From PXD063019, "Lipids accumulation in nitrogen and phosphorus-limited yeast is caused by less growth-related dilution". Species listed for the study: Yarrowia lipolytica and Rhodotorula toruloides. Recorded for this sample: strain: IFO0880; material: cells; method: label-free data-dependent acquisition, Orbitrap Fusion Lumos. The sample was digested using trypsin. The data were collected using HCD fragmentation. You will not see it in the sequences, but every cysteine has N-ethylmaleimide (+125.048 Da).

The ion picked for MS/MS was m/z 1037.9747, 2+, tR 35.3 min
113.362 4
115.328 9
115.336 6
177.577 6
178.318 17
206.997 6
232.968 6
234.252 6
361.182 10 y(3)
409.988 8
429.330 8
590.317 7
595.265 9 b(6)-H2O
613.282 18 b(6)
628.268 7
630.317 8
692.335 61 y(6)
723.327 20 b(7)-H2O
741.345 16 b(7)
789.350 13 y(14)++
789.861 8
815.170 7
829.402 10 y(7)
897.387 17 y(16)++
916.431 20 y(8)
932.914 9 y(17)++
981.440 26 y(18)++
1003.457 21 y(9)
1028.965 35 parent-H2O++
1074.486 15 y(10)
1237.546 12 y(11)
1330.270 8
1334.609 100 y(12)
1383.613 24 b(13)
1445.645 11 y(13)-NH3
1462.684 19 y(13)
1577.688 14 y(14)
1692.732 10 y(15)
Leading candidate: LPATDDQPYASSHPYAGER
Confidence: 99%
Molecular formula: C90H131N25O32; Precursor mass error: -2.1 ppm; Bonds covered: 14 of 18; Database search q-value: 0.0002; Measured neutral mass: 2073.935 Da